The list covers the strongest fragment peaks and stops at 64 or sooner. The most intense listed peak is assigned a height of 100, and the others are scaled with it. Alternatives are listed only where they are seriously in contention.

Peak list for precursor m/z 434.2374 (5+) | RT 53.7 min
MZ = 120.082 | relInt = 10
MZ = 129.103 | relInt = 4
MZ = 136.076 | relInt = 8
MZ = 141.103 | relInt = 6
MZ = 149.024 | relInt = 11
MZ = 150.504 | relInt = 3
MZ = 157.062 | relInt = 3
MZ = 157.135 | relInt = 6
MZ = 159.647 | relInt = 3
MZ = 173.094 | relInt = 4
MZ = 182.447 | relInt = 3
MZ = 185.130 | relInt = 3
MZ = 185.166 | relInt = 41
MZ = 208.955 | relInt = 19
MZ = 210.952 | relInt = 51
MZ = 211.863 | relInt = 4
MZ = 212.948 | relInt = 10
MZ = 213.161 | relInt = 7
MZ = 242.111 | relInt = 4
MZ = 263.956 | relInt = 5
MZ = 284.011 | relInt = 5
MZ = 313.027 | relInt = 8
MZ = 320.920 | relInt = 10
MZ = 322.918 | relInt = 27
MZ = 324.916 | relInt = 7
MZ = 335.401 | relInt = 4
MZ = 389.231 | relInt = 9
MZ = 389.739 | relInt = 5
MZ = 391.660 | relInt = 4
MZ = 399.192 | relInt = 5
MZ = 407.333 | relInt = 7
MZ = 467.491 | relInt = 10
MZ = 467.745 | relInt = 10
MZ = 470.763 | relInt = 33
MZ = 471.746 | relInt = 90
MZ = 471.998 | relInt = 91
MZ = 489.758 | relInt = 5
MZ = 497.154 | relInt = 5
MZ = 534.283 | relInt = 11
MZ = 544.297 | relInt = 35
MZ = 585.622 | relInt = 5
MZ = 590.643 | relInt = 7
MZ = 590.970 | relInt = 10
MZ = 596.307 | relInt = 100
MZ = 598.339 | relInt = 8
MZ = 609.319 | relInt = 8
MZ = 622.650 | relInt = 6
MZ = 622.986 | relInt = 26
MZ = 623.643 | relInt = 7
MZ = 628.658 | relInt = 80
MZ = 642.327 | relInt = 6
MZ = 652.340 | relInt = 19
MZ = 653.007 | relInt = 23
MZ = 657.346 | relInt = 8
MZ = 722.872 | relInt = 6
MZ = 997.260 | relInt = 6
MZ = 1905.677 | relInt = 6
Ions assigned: 389.231 (y6^2) | 470.763 (y7^2) | 544.297 (y8^2) | 657.346 (y10^2) | 722.872 (y11^2) | 534.283 (y12^3) | 596.307 (y13^3) | 628.658 (y14^3) | 652.340 (y15^3) | 213.161 (b2) | 185.166 (a2) | 157.135 (internal IA-CO) | 185.130 (internal IA) | 120.082 (imm(F)) | 136.076 (imm(Y))
Leading candidate: VIAPWRMPEFYNRFKGR
Assignment confidence: confident
Molecular formula: C102H151N29O22S; Monoisotopic mass: 2166.1309 Da; Precursor mass error: +9.1 ppm; Bond coverage: 9 of 16; Source protein: Argininosuccinate synthase (ASS1, P00966); Stretches of unproven order: V1-I2, P8-E9, N12-R17

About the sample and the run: Species: Homo sapiens. The peptides come from proteins digested with trypsin. The spectra were recorded with HCD fragmentation.